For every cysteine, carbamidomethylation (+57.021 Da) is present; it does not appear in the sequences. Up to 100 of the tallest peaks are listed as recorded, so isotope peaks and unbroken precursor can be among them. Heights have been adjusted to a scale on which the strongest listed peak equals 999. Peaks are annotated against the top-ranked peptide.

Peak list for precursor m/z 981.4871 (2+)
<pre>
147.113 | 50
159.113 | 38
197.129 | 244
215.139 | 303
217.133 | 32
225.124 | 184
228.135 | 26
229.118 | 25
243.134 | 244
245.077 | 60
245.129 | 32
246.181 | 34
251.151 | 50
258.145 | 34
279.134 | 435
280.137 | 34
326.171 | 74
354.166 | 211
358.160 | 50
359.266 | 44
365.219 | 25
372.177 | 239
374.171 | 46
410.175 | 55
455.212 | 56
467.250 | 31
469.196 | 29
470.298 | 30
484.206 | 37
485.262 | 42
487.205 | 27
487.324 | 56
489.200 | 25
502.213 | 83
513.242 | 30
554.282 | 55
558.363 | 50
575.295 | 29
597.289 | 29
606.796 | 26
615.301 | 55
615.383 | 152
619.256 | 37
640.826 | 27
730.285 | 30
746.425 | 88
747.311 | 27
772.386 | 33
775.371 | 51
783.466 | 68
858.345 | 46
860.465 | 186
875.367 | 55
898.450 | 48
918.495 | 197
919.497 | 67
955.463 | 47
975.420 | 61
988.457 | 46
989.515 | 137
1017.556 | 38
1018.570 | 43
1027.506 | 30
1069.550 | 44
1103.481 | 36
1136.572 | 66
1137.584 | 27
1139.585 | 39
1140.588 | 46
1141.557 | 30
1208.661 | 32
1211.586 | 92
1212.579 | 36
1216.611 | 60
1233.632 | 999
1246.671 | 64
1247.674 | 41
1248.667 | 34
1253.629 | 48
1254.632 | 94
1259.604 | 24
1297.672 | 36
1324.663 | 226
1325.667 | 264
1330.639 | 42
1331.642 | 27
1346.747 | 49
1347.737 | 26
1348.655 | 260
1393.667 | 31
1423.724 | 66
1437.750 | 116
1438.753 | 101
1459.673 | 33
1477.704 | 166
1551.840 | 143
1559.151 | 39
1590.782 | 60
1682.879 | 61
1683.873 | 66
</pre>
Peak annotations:
147.113: y1 +K
246.181: y2 +V
359.266: y3 +L
487.324: y4 +Q
558.363: y5 +A
615.383: y6 +G
746.425: y7 +M
860.465: y8 +N
989.515: y9 +E
1136.572: y10 +F
1233.632: y11 +P
1348.655: y12 +D
1477.704: y13 +E
1590.782: y14 +L
243.134: b2 +EI
372.177: b3 +E
485.262: b4 +L
470.298: y4-NH3
1216.611: y11-NH3
1330.639: y12-H2O
225.124: b2-H2O
354.166: b3-H2O
467.250: b4-H2O
215.139: a2
217.133: internal-PF-CO
245.077: internal-ED
245.129: internal-PF
358.160: internal-LED
374.171: internal-PFE
455.212: internal-LEDP
487.205: internal-ELED
489.200: internal-EDPF
619.256: internal-PFENM
1137.584: y10 isotope
1331.642: y12-H2O isotope
Sequence: EIELEDPFENMGAQLVK
Reliability: strong
Mods: none | Calculated monoisotopic mass: 1960.9452 Da | Precursor error: +7.4 ppm | Backbone bonds with an ion: 15 of 16 | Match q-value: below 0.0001 | Protein match: Chaperonin GroEL (groL, A0A0B7GQ81) | Location: 58-74 | Neutral mass: 1960.960 Da
Likely also present: TGVEDIVTQVPIDEVFAK/2 at m/z 980.52, with b3 258.145, y3 365.219, b5 502.213, b6 615.301, y8 918.495, y9 1017.556, y11 1246.671

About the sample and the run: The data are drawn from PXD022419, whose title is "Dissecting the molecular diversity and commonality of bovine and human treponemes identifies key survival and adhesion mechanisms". Sample details: organism: Treponema phagedenis; material: cell pellet. Cleaved with trypsin. Spectrometer: Q Exactive.